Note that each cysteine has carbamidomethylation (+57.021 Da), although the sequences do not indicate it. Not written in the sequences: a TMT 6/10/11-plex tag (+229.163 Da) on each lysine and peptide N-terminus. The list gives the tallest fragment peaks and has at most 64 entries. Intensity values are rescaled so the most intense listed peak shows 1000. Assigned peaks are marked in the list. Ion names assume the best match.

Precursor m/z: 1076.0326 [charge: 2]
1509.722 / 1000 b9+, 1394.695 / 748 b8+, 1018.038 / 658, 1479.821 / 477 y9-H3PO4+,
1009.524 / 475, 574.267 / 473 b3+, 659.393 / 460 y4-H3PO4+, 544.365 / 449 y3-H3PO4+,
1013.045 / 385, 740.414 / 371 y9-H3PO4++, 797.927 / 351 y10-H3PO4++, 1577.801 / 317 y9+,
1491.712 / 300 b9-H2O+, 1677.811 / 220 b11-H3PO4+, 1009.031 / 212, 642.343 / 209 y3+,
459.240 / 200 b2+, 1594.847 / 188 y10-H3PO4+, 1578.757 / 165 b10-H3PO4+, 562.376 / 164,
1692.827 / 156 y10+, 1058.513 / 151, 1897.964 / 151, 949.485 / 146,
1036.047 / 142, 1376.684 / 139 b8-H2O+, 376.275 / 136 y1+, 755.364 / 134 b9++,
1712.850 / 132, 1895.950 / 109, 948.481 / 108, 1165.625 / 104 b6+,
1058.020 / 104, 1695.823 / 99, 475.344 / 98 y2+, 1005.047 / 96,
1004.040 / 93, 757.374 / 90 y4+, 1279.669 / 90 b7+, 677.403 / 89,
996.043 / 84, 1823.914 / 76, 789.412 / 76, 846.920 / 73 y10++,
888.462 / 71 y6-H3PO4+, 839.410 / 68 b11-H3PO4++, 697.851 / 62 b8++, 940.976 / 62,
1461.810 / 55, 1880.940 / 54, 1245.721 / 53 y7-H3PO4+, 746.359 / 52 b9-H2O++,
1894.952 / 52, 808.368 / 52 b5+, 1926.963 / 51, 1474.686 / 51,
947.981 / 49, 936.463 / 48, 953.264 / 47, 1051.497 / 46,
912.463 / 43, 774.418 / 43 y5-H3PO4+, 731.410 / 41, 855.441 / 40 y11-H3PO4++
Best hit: NDDSFKNDDS(ph)VK
ID confidence: 0.99
Theoretical neutral mass: 2150.0501 Da
Precursor mass error: +0.2 ppm
Share of listed intensity explained: 64%
Bonds covered: 9 of 11
Source protein: Probable cytosolic iron-sulfur protein assembly protein CIAO1 homolog (PF3D7_1209400, Q8I5V5)
Residues: 192-203
Species: Plasmodium falciparum
Neutral mass: 2150.051 Da
Order not shown by the fragments: N1-D2, S4-F5

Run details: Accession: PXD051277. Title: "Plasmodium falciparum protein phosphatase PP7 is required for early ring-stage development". organism=Plasmodium falciparum 3D7. The peptides come from proteins digested with trypsin. The fragmentation method was CID, and the measurements were made on Orbitrap Eclipse.